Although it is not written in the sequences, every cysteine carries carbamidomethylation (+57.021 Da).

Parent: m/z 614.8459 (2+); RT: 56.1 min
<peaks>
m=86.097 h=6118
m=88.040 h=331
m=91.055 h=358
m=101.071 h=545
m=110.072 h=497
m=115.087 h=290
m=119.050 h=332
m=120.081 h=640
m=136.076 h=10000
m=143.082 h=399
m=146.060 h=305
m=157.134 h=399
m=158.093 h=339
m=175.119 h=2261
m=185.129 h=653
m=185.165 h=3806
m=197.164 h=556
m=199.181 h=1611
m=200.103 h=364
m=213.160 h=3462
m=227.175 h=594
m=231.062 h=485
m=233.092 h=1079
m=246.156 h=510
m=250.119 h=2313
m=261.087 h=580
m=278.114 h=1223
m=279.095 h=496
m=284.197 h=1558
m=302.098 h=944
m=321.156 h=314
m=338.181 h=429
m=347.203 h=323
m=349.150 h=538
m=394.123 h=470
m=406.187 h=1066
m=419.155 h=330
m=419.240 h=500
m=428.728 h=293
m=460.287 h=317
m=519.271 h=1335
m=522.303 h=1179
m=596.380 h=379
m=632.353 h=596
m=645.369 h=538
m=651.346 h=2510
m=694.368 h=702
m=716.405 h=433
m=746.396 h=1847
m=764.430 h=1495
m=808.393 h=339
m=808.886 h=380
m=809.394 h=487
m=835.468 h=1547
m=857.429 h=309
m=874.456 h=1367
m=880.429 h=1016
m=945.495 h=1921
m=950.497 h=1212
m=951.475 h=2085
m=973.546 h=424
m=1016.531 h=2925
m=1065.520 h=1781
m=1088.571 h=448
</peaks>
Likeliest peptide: VLAAQNLLCAR
Reliability: 99%
Mods: only the fixed ones; Chemical formula: C52H93N17O15S; Theoretical neutral mass: 1227.6758 Da; Backbone bonds with an ion: 9 of 10; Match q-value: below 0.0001; From protein: Isopenicillin N epimerase (cefD, Q1D0C8); Location: 297-307; Observed mass: 1227.677 Da; Residues the ladder does not order: V1-L2
What each peak is:
86.097,imm L/I
101.071,imm Q
158.093,y1-NH3
175.119,y1
185.165,a2
213.160,b2
246.156,y2
284.197,b3
406.187,y3
519.271,y4
632.353,y5
746.396,y6
857.429,y7-NH3
874.456,y7
945.495,y8
1016.531,y9
Probable co-eluting peptide: NYAADQFPFR, 2+, precursor 614.79. Ions: b2 278.114, b3 349.150, y3 419.240, y5 694.368, y6 809.394, y7 880.429, y8 951.475

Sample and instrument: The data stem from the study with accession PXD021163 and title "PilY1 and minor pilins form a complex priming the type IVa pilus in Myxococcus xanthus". The specimen is from Myxococcus xanthus DK 1622. Sample conditions: strain: DK1622 derivative. Proteins were subjected to digestion with trypsin. Instrument used: Q Exactive.